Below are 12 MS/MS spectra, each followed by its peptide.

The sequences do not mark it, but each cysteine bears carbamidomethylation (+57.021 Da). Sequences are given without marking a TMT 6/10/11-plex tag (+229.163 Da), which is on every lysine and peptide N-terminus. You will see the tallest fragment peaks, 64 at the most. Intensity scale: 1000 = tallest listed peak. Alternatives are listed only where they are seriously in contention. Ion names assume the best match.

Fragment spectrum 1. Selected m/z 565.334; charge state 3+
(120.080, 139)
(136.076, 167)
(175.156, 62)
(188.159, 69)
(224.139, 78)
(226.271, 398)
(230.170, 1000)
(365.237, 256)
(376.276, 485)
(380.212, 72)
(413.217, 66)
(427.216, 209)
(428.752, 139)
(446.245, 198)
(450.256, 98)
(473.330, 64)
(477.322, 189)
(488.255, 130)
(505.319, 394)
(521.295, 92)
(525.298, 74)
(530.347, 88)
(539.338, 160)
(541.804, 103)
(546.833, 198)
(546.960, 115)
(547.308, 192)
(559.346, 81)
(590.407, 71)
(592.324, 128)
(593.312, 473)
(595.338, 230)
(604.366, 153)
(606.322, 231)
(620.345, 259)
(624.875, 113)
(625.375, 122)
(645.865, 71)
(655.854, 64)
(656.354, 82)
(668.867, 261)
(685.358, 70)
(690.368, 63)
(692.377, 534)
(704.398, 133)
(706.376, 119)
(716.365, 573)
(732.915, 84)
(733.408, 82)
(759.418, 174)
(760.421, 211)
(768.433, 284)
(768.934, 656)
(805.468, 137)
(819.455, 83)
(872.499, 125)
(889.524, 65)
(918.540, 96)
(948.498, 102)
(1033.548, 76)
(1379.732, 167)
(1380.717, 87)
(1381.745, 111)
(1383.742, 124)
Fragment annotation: y(1) (376.276), y(2) (505.319), y(3) (620.345), y(5) (889.524), y(8)^2 (624.875), b(2) (446.245), b(3) (593.312), b(4) (692.377), b(5) (805.468), b(6) (918.540), b(8)^2 (595.338), y(4)-NH3 (759.418), y(4)-NH3^2 (380.212), y(5)-NH3 (872.499), imm. F (120.080), intact tag (230.170), y(8)^2 isotope (625.375)
Sequence: SEFVILRDEK
Confidence in the match: near certain, 99%
Alternatives: nothing close
PTMs: only the fixed ones
Formula: C71[13C]8H130N16[15N]2O22
Cleavages seen: 8 of 9
Order not shown by the fragments: S1-E2

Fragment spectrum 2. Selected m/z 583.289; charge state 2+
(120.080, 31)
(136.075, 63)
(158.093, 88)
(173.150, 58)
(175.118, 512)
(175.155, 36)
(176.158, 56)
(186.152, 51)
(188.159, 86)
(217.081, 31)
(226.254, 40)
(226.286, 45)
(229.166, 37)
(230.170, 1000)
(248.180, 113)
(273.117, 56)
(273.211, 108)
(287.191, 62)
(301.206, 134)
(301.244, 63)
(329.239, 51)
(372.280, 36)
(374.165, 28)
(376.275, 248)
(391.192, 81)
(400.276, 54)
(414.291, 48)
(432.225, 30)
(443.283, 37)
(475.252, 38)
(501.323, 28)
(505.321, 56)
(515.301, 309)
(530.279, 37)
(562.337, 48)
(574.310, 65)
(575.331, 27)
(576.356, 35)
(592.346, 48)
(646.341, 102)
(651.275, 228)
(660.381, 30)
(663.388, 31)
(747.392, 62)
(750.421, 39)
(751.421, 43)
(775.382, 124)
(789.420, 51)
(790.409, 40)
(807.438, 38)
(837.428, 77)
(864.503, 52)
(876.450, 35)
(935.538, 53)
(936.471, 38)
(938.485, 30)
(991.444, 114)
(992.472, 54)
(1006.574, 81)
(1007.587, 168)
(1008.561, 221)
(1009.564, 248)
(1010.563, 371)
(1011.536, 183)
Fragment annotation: y(1) (175.118), y(3) (391.192), y(5) (651.275), b(1) (287.191), b(2) (400.276), b(3) (515.301), b(4) (646.341), b(5) (775.382), y(1)-NH3 (158.093), y(2)-NH3 (273.117), y(3)-NH3 (374.165), a(2) (372.280), a(5) (747.392), intact tag (230.170)
Sequence: GLDMETDR
Confidence in the match: near certain, 99%
Alternatives: nothing close
PTMs: only the fixed ones
Formula: C44[13C]4H81N12[15N]O18S
Cleavages seen: 6 of 7
Order not shown by the fragments: T6-D7

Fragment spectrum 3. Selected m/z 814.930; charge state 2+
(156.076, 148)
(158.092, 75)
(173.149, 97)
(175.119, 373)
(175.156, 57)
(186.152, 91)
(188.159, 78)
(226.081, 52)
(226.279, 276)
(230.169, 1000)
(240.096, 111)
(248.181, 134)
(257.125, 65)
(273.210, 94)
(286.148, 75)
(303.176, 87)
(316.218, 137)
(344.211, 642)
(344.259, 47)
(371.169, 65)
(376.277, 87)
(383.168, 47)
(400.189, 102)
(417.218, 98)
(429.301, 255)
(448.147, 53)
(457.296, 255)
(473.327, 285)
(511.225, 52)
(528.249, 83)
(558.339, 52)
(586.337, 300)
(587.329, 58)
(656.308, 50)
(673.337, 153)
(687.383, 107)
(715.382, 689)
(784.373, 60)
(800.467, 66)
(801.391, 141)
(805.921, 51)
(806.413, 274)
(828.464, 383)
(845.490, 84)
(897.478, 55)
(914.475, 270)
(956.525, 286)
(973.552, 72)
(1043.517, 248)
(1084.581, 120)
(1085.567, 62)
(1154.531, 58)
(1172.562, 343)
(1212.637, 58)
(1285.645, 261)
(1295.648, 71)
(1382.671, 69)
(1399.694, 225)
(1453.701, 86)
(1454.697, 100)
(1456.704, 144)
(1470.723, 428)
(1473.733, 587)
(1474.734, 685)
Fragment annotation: y(1) (175.119), y(2) (303.176), y(3) (417.218), y(5) (673.337), y(6) (801.391), y(7) (914.475), y(8) (1043.517), y(9) (1172.562), y(10) (1285.645), b(1) (344.211), b(2) (457.296), b(3) (586.337), b(4) (715.382), b(5) (828.464), b(6) (956.525), b(7) (1084.581), b(8) (1212.637), y(1)-NH3 (158.092), y(2)-NH3 (286.148), y(3)-NH3 (400.189), y(4)-NH3 (528.249), y(5)-NH3 (656.308), y(6)-NH3 (784.373), a(1) (316.218), a(2) (429.301), a(3) (558.339), a(4) (687.383), a(5) (800.467), prec-H2O^2 (805.921), prec-NH3^2 (806.413), int. QQ (257.125), int. QQN (371.169), intact tag (230.169)
Sequence: NIEELQQQNQR
Confidence in the match: near certain, 99%
Alternatives: nothing close
PTMs: only the fixed ones
Formula: C64[13C]4H114N21[15N]O24
Cleavages seen: 10 of 10
Order not shown by the fragments: none

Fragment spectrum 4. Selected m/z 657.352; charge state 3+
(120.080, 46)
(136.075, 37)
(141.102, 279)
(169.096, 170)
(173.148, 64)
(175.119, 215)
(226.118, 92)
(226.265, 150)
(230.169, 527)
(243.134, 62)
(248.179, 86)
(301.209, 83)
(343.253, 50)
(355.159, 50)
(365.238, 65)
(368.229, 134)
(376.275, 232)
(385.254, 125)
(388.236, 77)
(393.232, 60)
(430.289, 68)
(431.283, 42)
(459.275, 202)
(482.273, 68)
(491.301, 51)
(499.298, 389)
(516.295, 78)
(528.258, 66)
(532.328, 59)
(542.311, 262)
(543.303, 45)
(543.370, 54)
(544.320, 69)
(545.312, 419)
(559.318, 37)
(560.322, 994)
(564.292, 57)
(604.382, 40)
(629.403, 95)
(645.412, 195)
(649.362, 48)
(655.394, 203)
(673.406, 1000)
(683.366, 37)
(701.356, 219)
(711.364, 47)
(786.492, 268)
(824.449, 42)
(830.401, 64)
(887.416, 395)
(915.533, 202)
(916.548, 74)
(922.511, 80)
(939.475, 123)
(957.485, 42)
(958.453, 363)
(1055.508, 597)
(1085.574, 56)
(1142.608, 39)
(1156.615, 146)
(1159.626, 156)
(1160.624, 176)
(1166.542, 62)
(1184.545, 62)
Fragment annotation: y(1) (175.119), y(3) (385.254), y(4) (499.298), y(6) (701.356), y(7) (830.401), y(8) (887.416), y(9) (958.453), y(10) (1055.508), y(10)^2 (528.258), y(11) (1184.545), b(1) (301.209), b(2) (388.236), b(3) (459.275), b(4) (560.322), b(5) (673.406), b(6) (786.492), b(7) (915.533), y(3)-NH3 (368.229), y(4)-NH3 (482.273), y(11)-H2O (1166.542), b(4)-H2O (542.311), b(5)-H2O (655.394), a(3) (431.283), a(4) (532.328), a(5) (645.412), int. PA-CO (141.102), int. PA (169.096), int. PAG (226.118), int. IE (243.134), int. EPAG (355.159), intact tag (230.169)
Sequence: ASATIIEPAGESDNPLR
Confidence in the match: near certain, 99%
Alternatives: nothing close
PTMs: only the fixed ones
Formula: C81[13C]4H141N22[15N]O30
Cleavages seen: 14 of 16
Order not shown by the fragments: S12-D13, P15-L16

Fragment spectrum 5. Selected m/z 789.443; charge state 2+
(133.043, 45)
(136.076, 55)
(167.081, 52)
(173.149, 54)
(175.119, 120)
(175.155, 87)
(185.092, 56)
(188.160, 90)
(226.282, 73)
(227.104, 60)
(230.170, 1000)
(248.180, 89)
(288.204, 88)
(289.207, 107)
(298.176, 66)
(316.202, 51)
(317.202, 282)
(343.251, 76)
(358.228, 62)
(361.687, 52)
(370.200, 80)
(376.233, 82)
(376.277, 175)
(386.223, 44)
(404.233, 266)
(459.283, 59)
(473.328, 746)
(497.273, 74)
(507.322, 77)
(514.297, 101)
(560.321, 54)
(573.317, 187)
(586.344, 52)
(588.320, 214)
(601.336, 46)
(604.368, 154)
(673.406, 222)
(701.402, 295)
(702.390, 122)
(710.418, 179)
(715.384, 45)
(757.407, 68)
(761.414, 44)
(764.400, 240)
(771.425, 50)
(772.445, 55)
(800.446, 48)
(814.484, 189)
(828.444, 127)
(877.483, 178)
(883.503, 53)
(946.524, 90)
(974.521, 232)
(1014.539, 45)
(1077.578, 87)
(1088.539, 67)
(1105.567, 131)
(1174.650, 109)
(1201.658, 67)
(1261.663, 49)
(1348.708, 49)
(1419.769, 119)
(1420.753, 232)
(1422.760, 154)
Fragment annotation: y(1) (376.277), y(2) (473.328), y(3) (604.368), y(4) (764.400), y(5) (877.483), y(8) (1174.650), b(1) (317.202), b(2) (404.233), b(4) (588.320), b(5) (701.402), b(6) (814.484), b(7) (974.521), b(8) (1105.567), b(2)-H2O (386.223), a(1) (289.207), a(4) (560.321), a(5) (673.406), a(7) (946.524), int. SP-H2O (167.081), int. SP (185.092), int. PSI (298.176), imm. C(cam) (133.043), intact tag (230.170)
Sequence: SSPSIICMPK
Confidence in the match: near certain, 99%
Alternatives: nothing close
PTMs: only the fixed ones
Formula: C63[13C]8H122N14[15N]2O19S2
Cleavages seen: 8 of 9
Order not shown by the fragments: P3-S4

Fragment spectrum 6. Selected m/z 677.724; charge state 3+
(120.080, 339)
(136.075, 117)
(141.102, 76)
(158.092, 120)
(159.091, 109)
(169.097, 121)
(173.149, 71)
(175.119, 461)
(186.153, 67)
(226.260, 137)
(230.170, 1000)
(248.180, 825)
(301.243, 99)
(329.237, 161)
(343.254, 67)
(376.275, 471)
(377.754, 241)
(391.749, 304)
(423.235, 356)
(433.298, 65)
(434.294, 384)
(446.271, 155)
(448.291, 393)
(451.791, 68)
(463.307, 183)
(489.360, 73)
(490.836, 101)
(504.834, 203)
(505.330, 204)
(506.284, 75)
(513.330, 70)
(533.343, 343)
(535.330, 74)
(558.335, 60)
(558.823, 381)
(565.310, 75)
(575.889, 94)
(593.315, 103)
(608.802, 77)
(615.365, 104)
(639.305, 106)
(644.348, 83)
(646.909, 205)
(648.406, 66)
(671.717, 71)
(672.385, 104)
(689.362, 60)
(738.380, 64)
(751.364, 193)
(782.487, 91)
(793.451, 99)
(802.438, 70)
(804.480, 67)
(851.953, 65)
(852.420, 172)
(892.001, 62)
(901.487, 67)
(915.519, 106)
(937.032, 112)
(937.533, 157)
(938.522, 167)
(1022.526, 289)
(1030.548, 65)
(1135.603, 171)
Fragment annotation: y(1) (175.119), y(4) (446.271), y(6) (689.362), y(7) (802.438), y(8) (915.519), y(9) (1030.548), b(6)^2 (558.823), b(7)^2 (615.365), b(10)^2 (793.451), y(1)-NH3 (158.092), b(12)-NH3^2 (892.001), prec-H2O^3 (671.717), intact tag (230.170)
Sequence: KQNTADILQDLTGR
Confidence in the match: very likely, 90%
Alternatives: nothing close
PTMs: only the fixed ones
Formula: C81[13C]8H153N23[15N]2O28
Cleavages seen: 6 of 13
Order not shown by the fragments: K1-A5, Q9-D10, L11-G13

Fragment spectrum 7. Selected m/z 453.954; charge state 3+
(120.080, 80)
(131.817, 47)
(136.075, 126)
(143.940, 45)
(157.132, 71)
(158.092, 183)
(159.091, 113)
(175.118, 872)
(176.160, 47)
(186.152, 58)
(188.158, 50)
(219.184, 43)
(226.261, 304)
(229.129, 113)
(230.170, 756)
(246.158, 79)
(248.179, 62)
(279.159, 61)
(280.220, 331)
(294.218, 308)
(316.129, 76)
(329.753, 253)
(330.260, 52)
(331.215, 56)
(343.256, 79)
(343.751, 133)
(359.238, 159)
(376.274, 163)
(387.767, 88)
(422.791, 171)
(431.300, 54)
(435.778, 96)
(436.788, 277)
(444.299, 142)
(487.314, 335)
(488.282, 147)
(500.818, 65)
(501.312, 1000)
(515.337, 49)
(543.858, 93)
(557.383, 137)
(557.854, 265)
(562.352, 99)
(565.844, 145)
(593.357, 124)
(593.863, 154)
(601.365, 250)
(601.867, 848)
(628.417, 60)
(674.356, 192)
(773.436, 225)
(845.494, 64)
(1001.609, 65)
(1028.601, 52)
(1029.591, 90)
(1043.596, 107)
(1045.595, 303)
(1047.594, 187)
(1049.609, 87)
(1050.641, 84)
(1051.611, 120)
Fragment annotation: y(1) (175.118), y(2) (246.158), y(3) (359.238), y(4) (488.282), y(5) (674.356), y(6) (773.436), b(1)^2 (294.218), b(2)^2 (343.751), b(3)^2 (436.788), b(4) (1001.609), b(4)^2 (501.312), b(5)^2 (557.854), y(1)-NH3 (158.092), y(2)-NH3 (229.129), imm. W (159.091), intact tag (230.170)
Sequence: KVWELAR
Confidence in the match: near certain, 99%
Alternatives: nothing close
PTMs: only the fixed ones
Formula: C58[13C]8H108N14[15N]2O14
Cleavages seen: 6 of 6
Order not shown by the fragments: none

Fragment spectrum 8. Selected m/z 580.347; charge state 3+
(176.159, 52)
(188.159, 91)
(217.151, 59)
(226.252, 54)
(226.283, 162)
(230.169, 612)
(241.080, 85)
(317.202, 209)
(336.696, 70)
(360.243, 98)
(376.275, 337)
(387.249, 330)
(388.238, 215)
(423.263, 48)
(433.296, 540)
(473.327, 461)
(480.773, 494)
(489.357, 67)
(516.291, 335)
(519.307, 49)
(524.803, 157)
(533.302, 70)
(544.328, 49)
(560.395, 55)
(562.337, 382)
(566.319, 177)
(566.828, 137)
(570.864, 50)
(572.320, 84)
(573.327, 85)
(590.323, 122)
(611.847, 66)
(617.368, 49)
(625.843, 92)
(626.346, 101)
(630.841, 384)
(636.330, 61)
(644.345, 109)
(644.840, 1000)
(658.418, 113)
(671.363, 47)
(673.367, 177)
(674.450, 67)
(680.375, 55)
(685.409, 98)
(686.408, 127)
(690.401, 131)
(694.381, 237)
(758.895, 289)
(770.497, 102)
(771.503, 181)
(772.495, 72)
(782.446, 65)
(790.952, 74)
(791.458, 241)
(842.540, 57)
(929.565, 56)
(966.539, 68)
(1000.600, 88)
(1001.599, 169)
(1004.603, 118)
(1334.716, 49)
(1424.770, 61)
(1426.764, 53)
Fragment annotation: y(1) (376.275), y(2) (489.357), y(3) (560.395), y(6) (966.539), b(3)^2 (387.249), b(5)^2 (533.302), b(6)^2 (590.323), b(7)^2 (625.843), intact tag (230.169), b(7)^2 isotope (626.346)
Sequence: AKDYENAIK
Confidence in the match: very likely, 90%
Alternatives: nothing close
PTMs: only the fixed ones
Formula: C70[13C]12H134N15[15N]3O22
Cleavages seen: 5 of 8
Order not shown by the fragments: A1-D3, Y4-E5

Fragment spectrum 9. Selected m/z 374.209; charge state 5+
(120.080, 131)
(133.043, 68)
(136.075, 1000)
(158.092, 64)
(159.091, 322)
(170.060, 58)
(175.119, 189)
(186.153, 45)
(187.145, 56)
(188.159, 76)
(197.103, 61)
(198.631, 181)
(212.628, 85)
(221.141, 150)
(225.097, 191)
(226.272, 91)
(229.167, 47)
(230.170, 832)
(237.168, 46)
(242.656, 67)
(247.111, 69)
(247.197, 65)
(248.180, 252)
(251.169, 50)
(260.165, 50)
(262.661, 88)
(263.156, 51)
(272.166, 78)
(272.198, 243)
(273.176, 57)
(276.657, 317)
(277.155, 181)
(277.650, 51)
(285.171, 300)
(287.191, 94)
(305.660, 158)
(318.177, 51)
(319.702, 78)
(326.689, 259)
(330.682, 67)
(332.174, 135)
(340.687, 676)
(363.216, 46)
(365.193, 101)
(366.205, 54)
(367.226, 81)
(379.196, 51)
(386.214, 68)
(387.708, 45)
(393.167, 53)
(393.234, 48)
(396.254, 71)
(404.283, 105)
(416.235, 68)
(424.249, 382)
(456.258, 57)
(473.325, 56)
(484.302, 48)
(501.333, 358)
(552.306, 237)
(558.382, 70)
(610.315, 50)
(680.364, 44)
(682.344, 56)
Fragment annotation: y(1) (175.119), b(1) (367.226), b(2) (424.249), b(2)^2 (212.628), b(3) (552.306), b(3)^2 (276.657), b(4) (680.364), b(4)^2 (340.687), y(1)-NH3 (158.092), b(4)-NH3^2 (332.174), a(2) (396.254), imm. C(cam) (133.043), intact tag (230.170)
Sequence: HGQQCLKMPGPR
Confidence in the match: very likely, 90%
Alternatives: nothing close
PTMs: only the fixed ones
Formula: C74[13C]8H137N23[15N]2O20S2
Cleavages seen: 5 of 11
Order not shown by the fragments: C5-P11

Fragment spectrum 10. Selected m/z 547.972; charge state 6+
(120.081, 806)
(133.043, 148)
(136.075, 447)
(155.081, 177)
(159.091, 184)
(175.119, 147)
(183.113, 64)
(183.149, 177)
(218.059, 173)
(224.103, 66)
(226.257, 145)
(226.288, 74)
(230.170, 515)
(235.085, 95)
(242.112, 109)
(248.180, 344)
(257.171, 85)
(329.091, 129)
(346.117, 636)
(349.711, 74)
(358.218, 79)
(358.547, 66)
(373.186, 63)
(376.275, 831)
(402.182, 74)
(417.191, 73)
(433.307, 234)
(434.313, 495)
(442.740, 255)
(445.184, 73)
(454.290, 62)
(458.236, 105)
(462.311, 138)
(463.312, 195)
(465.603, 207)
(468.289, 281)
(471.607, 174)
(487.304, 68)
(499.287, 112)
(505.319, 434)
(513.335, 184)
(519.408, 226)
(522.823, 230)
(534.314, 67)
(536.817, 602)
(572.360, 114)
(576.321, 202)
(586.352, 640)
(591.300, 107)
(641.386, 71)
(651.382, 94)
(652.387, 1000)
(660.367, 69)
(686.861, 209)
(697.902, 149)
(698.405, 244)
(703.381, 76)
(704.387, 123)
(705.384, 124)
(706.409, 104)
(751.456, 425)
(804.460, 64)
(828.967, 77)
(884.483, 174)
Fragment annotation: y(1) (376.275), y(2) (513.335), y(2)^2 (257.171), y(4) (641.386), y(5) (698.405), y(5)^2 (349.711), y(7) (884.483), y(7)^2 (442.740), y(8)^2 (499.287), y(10)^2 (576.321), b(4)^2 (468.289), b(5)^2 (536.817), b(5)^3 (358.218), b(6)^2 (586.352), b(9)^3 (471.607), b(11)^2 (828.967), b(9)-H2O^2 (697.902), int. PGS-H2O (224.103), int. PGS (242.112), int. PFQ (373.186), imm. F (120.081), imm. Y (136.075), intact tag (230.170)
Sequence: YKGQHVPGSPFQFTVGPLGEGGAHK
Confidence in the match: near certain, 99%
Alternatives: nothing close
PTMs: only the fixed ones
Formula: C143[13C]12H235N36[15N]3O39
Cleavages seen: 12 of 24
Order not shown by the fragments: Y1-Q4, P7-S9, P10-F11, Q12-V15, G16-P17, G19-E20, G22-A23

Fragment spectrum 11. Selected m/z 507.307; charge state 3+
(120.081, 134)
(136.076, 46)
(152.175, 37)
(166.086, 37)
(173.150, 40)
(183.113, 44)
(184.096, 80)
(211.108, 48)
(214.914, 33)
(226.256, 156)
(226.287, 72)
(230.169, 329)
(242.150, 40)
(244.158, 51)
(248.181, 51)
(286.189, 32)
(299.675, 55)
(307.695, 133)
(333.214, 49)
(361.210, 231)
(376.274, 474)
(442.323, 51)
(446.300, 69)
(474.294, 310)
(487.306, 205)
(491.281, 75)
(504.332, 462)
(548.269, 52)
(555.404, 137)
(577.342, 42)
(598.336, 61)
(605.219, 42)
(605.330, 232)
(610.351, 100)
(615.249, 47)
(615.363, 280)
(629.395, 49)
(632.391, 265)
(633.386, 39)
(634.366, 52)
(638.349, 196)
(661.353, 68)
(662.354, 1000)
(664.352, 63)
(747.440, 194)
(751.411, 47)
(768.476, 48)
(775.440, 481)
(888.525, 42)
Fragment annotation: y(1) (376.274), y(2) (504.332), y(3) (632.391), b(1) (361.210), b(2) (474.294), b(3) (605.330), b(4) (662.354), b(5) (775.440), b(6) (888.525), y(2)-NH3 (487.306), y(2)-NH3^2 (244.158), y(3)-NH3 (615.363), a(1) (333.214), a(2) (446.300), a(3) (577.342), a(5) (747.440), int. IQ (242.150), intact tag (230.169)
Sequence: MIMGIIQQK
Confidence in the match: near certain, 99%
Alternatives: nothing close
PTMs: only the fixed ones
Formula: C62[13C]8H124N14[15N]2O16S2
Cleavages seen: 8 of 8
Order not shown by the fragments: none

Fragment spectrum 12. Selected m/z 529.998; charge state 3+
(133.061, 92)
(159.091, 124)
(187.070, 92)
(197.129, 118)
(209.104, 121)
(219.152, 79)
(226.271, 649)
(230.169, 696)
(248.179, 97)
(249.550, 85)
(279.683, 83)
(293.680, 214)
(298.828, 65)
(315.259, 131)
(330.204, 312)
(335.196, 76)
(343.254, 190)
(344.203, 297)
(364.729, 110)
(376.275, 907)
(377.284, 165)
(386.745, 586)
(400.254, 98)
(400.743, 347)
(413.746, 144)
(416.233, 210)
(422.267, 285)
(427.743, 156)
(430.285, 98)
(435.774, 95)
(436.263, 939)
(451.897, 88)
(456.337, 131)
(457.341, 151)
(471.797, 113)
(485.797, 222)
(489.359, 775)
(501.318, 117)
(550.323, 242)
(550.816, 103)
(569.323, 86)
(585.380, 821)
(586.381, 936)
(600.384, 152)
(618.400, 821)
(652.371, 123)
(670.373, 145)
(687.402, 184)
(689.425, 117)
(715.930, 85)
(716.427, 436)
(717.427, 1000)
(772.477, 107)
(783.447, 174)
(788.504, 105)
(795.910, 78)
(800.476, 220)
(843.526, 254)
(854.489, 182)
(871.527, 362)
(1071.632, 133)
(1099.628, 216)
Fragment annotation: y(1) (376.275), y(2) (489.359), y(3) (618.400), y(5) (788.504), b(3)^2 (293.680), b(4) (687.402), b(4)^2 (344.203), b(5) (800.476), b(5)^2 (400.743), b(6) (871.527), b(6)^2 (436.263), b(7)^2 (485.797), b(8) (1099.628), b(8)^2 (550.323), y(3)-H2O (600.384), b(3)-NH3 (569.323), b(4)-NH3 (670.373), b(4)-H2O^2 (335.196), b(5)-NH3 (783.447), b(6)-NH3 (854.489), a(6) (843.526), a(8) (1071.632), intact tag (230.169)
Sequence: RAETLAVEIK
Confidence in the match: near certain, 99%
Alternatives: nothing close
PTMs: only the fixed ones
Formula: C65[13C]8H128N16[15N]2O20
Cleavages seen: 7 of 9
Order not shown by the fragments: R1-E3

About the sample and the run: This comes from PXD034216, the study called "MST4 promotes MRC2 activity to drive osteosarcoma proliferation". Sample organism: Homo sapiens. Conditions of this sample: strain: SaOS-2; material: osteosarcoma cells; tmt mix: MST4 overexpression and empty vector control, three replicates each. The digestion used trypsin. The fragmentation method was HCD, and the measurements were made on Orbitrap Fusion.